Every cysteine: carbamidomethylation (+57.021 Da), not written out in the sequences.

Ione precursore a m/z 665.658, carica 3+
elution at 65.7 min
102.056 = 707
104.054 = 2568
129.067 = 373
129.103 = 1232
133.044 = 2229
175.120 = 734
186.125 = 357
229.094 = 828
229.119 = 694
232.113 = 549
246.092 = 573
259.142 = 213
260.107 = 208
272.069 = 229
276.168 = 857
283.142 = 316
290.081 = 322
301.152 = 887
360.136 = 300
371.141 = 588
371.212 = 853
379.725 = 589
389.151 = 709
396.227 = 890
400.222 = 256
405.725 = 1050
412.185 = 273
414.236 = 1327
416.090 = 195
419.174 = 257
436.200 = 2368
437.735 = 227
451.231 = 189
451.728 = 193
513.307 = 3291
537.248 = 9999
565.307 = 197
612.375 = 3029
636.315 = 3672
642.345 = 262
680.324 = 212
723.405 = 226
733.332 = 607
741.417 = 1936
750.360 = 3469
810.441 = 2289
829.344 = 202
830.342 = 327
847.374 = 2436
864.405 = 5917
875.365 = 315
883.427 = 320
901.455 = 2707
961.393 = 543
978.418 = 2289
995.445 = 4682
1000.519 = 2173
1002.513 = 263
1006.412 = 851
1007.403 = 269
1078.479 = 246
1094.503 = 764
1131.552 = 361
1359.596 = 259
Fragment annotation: 175.120: y1; 276.168: y2; 436.200: y3; 537.248: y4; 636.315: y5; 750.360: y6; 864.405: y7; 995.445: y8; 1094.503: y9; 301.152: b3; 414.236: b4; 513.307: b5; 612.375: b6; 741.417: b7; 371.212: b7(2+); 901.455: b8; 451.231: b8(2+); 1000.519: b9; 1131.552: b10; 680.324: b12(2+); 259.142: y2-NH3; 419.174: y3-NH3; 733.332: y6-NH3; 847.374: y7-NH3; 978.418: y8-NH3; 283.142: b3-H2O; 396.227: b4-H2O; 723.405: b7-H2O; 186.125: GK internal; 229.094: NN internal; 229.119: VE internal; 232.113: CV-CO internal; 246.092: MN internal; 260.107: CV internal; 272.069: EC-H2O internal; 290.081: EC internal; 360.136: MNN internal; 371.141: VEC-H2O internal; 389.151: VEC internal; 102.056: immonium E; 104.054: immonium M; 133.044: immonium C(cam)
Call: DGKLVVECVMNNVTCTR (99%)
Modifications: only the fixed ones
Intensity explained: 86%
Cleavages seen: 14 of 16
Observed mass: 1993.952 Da

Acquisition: The sample under study is from Homo sapiens. The sample: extract: whole proteome; method: triplex SILAC (light/medium/heavy), basic reversed-phase fractionation, Q Exactive; silac mix: light DMSO, medium lenalidomide 1 uM, heavy lenalidomide 10 uM; fraction: 17. Proteolysis was carried out with trypsin. Ion dissociation was performed by HCD.